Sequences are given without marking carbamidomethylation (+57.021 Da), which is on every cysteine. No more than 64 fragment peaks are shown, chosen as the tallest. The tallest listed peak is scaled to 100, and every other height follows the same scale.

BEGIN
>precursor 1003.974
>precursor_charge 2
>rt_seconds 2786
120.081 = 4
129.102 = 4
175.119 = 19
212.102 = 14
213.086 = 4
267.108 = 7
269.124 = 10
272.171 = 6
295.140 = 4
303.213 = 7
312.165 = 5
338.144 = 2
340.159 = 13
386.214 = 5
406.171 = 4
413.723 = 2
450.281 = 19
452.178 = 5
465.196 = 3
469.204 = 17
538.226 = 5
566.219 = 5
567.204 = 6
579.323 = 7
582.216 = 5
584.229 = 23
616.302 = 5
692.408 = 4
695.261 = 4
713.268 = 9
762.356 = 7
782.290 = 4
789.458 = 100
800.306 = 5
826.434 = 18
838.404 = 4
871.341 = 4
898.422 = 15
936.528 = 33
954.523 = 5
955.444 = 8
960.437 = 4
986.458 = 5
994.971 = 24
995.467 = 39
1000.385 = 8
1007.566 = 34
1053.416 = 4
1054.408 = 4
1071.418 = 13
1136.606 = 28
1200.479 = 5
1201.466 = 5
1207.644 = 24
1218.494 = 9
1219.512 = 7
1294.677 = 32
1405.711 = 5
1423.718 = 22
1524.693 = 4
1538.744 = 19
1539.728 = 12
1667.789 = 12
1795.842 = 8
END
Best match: PNGAEDESAEAFPLEFKR
Chance of being right: 99%
Close rivals: nothing close
PTMs: none | Explained intensity: 83% | Bonds covered: 17 of 17 | From protein: Pro-opiomelanocortin (POMC, P01189) | Residues the ladder does not order: none
Identified fragments: 120.081 (Imm-F), 175.119 (y1), 212.102 (b2), 269.124 (b3), 303.213 (y2), 312.165 (a4), 340.159 (b4), 450.281 (y3), 452.178 (b5-NH3), 469.204 (b5), 566.219 (b6-H2O), 567.204 (b6-NH3), 579.323 (y4), 584.229 (b6), 692.408 (y5), 695.261 (b7-H2O), 713.268 (b7), 782.290 (b8-H2O), 789.458 (y6), 800.306 (b8), 871.341 (b9), 898.422 (y16²⁺), 936.528 (y7), 955.444 (y17²⁺), 994.971 (precursor-H2O²⁺), 995.467 (precursor-NH3²⁺), 1000.385 (b10), 1007.566 (y8), 1053.416 (b11-H2O), 1071.418 (b11), 1136.606 (y9), 1200.479 (b12-H2O), 1201.466 (b12-NH3), 1207.644 (y10), 1218.494 (b12), 1294.677 (y11), 1405.711 (y12-H2O), 1423.718 (y12), 1538.744 (y13), 1667.789 (y14), 1795.842 (y16)

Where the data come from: The sample originates from Homo sapiens. Fragmentation method: HCD.